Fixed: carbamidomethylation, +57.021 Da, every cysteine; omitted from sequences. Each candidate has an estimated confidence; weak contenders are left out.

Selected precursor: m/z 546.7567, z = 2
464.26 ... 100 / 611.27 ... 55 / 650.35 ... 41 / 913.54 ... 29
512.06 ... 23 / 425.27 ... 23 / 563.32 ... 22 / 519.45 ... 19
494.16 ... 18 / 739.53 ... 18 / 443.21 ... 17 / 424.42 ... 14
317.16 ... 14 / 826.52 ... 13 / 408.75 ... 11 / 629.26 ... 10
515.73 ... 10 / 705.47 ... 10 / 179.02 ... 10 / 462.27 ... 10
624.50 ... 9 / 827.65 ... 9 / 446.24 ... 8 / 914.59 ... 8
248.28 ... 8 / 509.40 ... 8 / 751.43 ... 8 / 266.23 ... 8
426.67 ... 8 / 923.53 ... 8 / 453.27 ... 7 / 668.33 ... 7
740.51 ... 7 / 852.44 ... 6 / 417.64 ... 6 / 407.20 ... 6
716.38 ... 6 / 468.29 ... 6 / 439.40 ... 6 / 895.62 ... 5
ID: (-17.03)-QETTSVSETK
Confidence: 99%
PTMs: cyclisation to pyroglutamate on the N-terminus
Elemental formula: C44H73N11O21
Explained intensity: 52%
Bonds covered: 7 of 9
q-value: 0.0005
Protein: GTD-binding domain-containing protein (At2g24140, A0A1P8AZT2)
Position in protein: 200-209
Taxon: Arabidopsis thaliana
Observed mass: 1091.499 Da
Stretches of unproven order: Q1-E2, T9-K10
Peak assignments:
- y2, 248.28
- y8-H2O^2, 417.64
- b4-H2O, 425.27
- y8^2, 426.67
- b4, 443.21
- y4-H2O, 446.24
- y4, 464.26
- y5, 563.32
- b6-H2O, 611.27
- b6, 629.26
- y6, 650.35
- b7, 716.38
- y7, 751.43
- y8, 852.44

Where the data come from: This sample is of Arabidopsis thaliana origin. Protein digestion was performed with trypsin. Tandem mass spectra were obtained on LTQ Orbitrap Velos by means of CID fragmentation. Expect fragment mass errors of up to 0.5 m/z.